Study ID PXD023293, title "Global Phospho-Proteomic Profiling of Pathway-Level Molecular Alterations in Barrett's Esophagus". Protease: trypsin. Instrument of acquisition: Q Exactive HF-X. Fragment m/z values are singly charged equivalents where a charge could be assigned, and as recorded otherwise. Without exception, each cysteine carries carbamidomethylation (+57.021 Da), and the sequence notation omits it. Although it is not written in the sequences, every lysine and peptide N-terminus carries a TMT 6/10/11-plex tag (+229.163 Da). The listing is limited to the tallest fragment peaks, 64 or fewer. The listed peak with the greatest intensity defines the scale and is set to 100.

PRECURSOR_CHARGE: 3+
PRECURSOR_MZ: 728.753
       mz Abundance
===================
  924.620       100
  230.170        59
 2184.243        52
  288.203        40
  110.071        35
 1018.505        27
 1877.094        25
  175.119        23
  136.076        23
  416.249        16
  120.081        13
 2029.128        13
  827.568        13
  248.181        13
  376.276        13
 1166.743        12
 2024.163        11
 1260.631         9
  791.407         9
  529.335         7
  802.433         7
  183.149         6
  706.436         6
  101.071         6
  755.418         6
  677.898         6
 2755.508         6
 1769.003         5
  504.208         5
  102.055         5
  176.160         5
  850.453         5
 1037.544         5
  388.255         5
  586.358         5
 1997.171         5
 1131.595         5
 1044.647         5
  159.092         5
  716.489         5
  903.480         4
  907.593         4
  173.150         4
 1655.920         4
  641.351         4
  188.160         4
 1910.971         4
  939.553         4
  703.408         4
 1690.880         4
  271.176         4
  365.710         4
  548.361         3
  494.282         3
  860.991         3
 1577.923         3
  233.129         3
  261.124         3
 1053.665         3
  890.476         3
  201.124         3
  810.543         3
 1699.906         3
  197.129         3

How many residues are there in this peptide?
15 amino acid residues.

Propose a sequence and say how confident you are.
WIGSETDLEPPVVKR
Certainty: high
Also possible: none found

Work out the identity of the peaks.
m/z 924.62: y(6)
m/z 230.17: tag ion
m/z 2184.24: precursor
m/z 1018.51: b(7)
m/z 175.12: y(1)
m/z 416.25: b(1)
m/z 827.57: y(5)
m/z 1166.74: y(8)
m/z 1260.63: b(9)
m/z 529.34: b(2)
m/z 802.43: b(5)
m/z 1769.00: y(14)
m/z 102.06: imm. E
m/z 388.26: a(1)
m/z 586.36: b(3)
m/z 1131.60: b(8)
m/z 159.09: imm. W
m/z 903.48: b(6)
m/z 907.59: y(6)-NH3
m/z 1655.92: y(13)
m/z 1053.67: y(7)
m/z 810.54: y(5)-NH3

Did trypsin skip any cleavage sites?
The number of missed sites is 1: after K14.

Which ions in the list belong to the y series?
y1, y5, y6, y7, y8, y13 and y14.